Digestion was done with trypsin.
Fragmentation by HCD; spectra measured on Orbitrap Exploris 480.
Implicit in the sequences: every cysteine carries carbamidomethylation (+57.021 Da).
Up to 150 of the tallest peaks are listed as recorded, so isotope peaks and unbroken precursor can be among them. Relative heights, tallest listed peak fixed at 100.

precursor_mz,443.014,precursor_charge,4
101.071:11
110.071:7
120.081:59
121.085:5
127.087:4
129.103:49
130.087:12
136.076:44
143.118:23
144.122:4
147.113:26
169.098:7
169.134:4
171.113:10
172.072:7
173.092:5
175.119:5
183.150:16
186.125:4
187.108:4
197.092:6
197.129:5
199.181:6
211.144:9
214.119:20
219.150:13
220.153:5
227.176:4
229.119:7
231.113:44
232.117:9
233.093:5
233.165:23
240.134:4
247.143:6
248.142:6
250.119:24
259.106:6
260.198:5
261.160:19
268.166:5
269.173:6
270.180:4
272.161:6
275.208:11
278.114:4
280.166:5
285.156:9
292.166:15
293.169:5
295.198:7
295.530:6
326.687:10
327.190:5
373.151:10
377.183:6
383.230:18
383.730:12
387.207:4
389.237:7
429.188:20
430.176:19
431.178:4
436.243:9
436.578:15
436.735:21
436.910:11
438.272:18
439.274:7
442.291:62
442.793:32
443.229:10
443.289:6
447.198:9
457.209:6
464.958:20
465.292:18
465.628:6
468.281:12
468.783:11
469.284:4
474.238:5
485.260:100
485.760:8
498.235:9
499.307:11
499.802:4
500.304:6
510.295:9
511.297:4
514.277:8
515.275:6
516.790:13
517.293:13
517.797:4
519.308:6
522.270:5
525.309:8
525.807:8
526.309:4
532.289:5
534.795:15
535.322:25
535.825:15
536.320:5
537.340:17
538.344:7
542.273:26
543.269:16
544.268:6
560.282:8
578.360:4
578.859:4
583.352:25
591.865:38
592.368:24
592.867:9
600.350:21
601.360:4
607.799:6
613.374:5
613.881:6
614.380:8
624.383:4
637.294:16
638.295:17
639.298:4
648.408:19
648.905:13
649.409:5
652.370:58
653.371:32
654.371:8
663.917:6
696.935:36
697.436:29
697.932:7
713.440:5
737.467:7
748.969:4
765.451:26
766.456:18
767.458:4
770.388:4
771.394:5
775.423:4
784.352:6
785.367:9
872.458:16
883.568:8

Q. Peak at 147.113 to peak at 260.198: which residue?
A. With a residue mass of 113.084, leucine or isoleucine (L/I) matches the gap of 113.085.

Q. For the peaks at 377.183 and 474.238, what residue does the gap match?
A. Gap 97.055: proline (P), residue mass 97.053.

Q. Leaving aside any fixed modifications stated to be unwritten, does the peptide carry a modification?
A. Nope.

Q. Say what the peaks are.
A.
129.103: y1-H2O
130.087: y1-NH3
136.076: immonium Y
147.113: y1
186.125: a2
197.092: b2-NH3
214.119: b2
260.198: y2
295.198: y7+++
295.530: y7+++ isotope
377.183: b3
457.209: b4-NH3
464.958: y12+++
465.292: y12+++ isotope
465.628: y12+++ 2nd isotope
474.238: b4
499.802: y8++
510.295: int. PIIAD
511.297: int. PKRE
519.308: y13+++
535.322: y9++
535.825: y9++ isotope
583.352: y10-NH3++
591.865: y10++
592.368: y10++ isotope
592.867: y10++ 2nd isotope
624.383: int. PKREI
648.408: y11++
648.905: y11++ isotope
649.409: y11++ 2nd isotope
696.935: y12++
697.436: y12++ isotope
697.932: y12++ 2nd isotope
737.467: int. PKREII
883.568: y7

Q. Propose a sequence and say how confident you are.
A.
* VNYPIIADPKREIIK (0.99)

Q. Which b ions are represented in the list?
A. b2, b3 and b4.

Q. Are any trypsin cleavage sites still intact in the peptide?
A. 2: after K10 and R11.

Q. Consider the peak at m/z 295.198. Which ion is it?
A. The signal at m/z 295.198 is annotated y7+++: the last 7 residues (PKREIIK), charge 3+.

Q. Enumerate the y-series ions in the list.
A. y1, y2, y7, y8, y9, y10, y11, y12 and y13.